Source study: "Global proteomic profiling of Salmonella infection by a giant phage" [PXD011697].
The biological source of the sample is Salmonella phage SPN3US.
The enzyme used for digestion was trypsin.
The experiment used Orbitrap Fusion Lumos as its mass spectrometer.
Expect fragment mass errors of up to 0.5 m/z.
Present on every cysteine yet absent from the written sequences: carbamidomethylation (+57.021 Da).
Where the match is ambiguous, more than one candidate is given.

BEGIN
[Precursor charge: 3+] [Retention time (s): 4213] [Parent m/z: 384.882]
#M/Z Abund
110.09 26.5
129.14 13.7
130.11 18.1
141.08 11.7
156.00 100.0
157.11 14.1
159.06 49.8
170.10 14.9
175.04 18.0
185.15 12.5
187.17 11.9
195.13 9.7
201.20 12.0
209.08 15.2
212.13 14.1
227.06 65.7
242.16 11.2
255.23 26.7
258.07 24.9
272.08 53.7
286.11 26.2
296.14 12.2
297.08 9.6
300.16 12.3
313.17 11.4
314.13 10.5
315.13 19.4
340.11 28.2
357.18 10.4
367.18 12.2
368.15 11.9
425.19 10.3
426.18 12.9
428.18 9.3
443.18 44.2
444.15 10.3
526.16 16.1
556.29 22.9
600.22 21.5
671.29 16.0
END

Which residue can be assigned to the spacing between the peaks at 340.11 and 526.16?
The spacing comes out at 186.05. That corresponds to tryptophan (W), residue mass 186.08.

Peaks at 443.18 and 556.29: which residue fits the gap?
The separation is 113.11, consistent with leucine or isoleucine (L/I) at residue mass 113.08.

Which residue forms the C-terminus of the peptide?
Histidine, written H.

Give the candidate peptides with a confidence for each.
KWQLAWLAH (prob. 99%)

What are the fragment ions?
y_1 (156.00) | y_2 (227.06) | y_3 (340.11) | y_4 (526.16) | b_2 (315.13) | b_3 (443.18) | b_4 (556.29) | y_2-H2O (209.08) | b_3-H2O (425.19) | b_3-NH3 (426.18) | H immonium (110.09) | W immonium (159.06) | b_3 isotope (444.15)

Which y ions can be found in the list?
y1, y2, y3 and y4.

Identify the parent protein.
Uncharacterized protein (SPN3US_0059, G5DEF2), residues 91 to 99.

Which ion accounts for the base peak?
The annotation at m/z 156.00 is y_1, which stands for the last residue (H), charge 1+.